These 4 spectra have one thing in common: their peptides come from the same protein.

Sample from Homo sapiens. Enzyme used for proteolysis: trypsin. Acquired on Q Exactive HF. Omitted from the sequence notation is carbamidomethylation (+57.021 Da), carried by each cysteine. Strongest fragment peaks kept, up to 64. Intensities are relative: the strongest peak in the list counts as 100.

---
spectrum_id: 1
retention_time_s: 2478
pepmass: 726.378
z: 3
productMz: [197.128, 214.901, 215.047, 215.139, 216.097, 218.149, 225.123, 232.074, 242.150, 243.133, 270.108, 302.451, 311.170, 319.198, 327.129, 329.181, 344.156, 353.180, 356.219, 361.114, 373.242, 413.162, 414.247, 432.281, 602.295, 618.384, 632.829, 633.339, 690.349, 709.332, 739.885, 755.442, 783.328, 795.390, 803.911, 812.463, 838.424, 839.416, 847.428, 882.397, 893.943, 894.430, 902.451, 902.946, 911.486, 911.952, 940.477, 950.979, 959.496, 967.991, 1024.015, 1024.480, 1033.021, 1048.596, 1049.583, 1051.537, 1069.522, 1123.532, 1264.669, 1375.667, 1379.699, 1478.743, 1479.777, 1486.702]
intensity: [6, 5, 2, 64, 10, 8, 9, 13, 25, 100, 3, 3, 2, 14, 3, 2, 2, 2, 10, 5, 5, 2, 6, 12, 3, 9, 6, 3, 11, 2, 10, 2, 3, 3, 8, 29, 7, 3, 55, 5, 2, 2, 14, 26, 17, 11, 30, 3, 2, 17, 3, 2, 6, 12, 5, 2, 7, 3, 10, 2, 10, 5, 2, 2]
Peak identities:
* 218.149 = y2 +AK
* 319.198 = y3 +T
* 432.281 = y4 +L
* 618.384 = y6 +SV
* 755.442 = y7 +H
* 812.463 = y8 +G
* 1048.596 = y10 +HV
* 1264.669 = y12 +SQ[+0.9840]
* 632.829 = y12++
* 1379.699 = y13 +D
* 690.349 = y13++
* 1478.743 = y14 +V
* 739.885 = y14++
* 803.911 = y15++ +Q
* 847.428 = y16++ +S
* 967.991 = y18++ +IQ
* 243.133 = b2 +LE
* 356.219 = b3 +I
* 795.390 = y15-NH3++
* 838.424 = y16-H2O++
* 902.451 = y17-H2O++
* 902.946 = y17-NH3++
* 959.496 = y18-NH3++
* 1024.015 = y19-NH3++
* 225.123 = b2-H2O
* 215.139 = a2
* 216.097 = internal QS
* 242.150 = internal IQ
* 311.170 = internal IQS-H2O
* 329.181 = internal IQS
* 344.156 = internal QSQ
Best candidate: LEIQSQVDSQ[+0.9840]HVGHSVLTAK, probability 0.95

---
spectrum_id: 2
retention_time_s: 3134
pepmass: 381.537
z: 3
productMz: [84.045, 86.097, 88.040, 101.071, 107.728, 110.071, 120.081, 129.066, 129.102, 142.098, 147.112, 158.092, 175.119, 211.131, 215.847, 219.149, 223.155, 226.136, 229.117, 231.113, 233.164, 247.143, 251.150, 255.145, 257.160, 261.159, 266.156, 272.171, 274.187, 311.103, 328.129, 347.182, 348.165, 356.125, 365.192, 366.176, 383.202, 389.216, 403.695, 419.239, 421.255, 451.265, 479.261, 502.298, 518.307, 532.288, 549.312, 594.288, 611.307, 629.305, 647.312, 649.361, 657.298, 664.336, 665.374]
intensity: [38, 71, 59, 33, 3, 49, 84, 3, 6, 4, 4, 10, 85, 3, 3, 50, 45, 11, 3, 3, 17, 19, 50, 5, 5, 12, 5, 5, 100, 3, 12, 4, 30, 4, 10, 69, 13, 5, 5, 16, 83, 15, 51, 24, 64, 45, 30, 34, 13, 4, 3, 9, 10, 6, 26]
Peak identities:
* 175.119 = y1 +R
* 274.187 = y2 +V
* 421.255 = y3 +F
* 211.131 = y3++
* 549.312 = y4 +Q
* 664.336 = y5 +D
* 389.216 = y6++ +I
* 251.150 = b2 +HI
* 366.176 = b3 +N[+0.9840]
* 479.261 = b4 +I
* 594.288 = b5 +D
* 158.092 = y1-NH3
* 257.160 = y2-NH3
* 532.288 = y4-NH3
* 647.312 = y5-NH3
* 348.165 = b3-H2O
* 223.155 = a2
* 451.265 = a4
* 219.149 = internal FV-CO
* 229.117 = internal IN[+0.9840]
* 247.143 = internal FV
* 84.045 = imm Q-NH3
* 86.097 = imm L/I
* 88.040 = imm D
* 101.071 = imm Q
* 110.071 = imm H
* 120.081 = imm F
Best candidate: HIN[+0.9840]IDQFVR, probability 0.98

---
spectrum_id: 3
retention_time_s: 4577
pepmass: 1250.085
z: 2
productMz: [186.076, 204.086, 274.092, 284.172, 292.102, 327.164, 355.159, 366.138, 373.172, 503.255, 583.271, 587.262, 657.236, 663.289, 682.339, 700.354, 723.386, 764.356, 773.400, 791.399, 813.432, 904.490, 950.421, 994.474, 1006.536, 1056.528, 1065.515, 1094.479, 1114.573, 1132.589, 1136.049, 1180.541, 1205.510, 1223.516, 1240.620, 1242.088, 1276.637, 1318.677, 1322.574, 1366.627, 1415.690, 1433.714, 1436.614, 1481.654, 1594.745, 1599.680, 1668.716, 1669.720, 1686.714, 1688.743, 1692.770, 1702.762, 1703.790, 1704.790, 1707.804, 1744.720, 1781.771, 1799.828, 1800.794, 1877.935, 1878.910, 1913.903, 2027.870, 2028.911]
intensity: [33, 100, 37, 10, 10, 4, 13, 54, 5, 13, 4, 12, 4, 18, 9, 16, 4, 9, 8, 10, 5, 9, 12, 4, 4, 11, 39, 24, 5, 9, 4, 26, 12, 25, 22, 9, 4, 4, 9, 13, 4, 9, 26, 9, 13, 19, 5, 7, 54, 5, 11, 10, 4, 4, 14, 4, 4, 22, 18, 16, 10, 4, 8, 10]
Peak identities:
* 284.172 = y2 +HK
* 764.356 = y6
* 950.421 = y8 +GE
* 1094.479 = y10 +GS
* 1223.516 = y11 +Q[+0.9840]
* 1322.574 = y12 +V
* 1436.614 = y13 +N
* 1599.680 = y14 +Y
* 1686.714 = y15 +S
* 1799.828 = y16 +L
* 373.172 = b4
* 587.262 = b6 +VD
* 700.354 = b7 +L
* 813.432 = b8 +L
* 1276.637 = b12
* 1205.510 = y11-H2O
* 1668.716 = y15-H2O
* 1669.720 = y15-NH3
* 1781.771 = y16-H2O
* 355.159 = b4-H2O
* 682.339 = b7-H2O
Best candidate: ADSVVDLLSYNVQ[+0.9840]GSGETTYDHK, probability 0.99

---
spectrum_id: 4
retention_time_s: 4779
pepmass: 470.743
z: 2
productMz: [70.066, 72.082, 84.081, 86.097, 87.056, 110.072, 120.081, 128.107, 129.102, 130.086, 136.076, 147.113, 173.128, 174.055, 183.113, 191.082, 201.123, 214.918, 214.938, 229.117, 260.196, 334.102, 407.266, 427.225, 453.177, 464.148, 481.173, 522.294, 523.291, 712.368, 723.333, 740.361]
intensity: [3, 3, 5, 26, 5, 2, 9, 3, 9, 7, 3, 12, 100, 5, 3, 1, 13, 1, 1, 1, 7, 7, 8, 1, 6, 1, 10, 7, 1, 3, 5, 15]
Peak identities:
* 147.113 = y1 +K
* 260.196 = y2 +L
* 407.266 = y3 +F
* 522.294 = y4 +D
* 740.361 = y5 +W[+31.9898]
* 427.225 = y6++ +L
* 201.123 = b2 +SL
* 129.102 = y1-H2O
* 130.086 = y1-NH3
* 723.333 = y5-NH3
* 183.113 = b2-H2O
* 173.128 = a2
* 334.102 = internal W[+31.9898]D
* 481.173 = internal W[+31.9898]DF
* 84.081 = imm K-NH3
* 86.097 = imm L/I
* 120.081 = imm F
Best candidate: SLW[+31.9898]DFLK, probability 0.90

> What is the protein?
Apolipoprotein B-100 (APOB, P04114).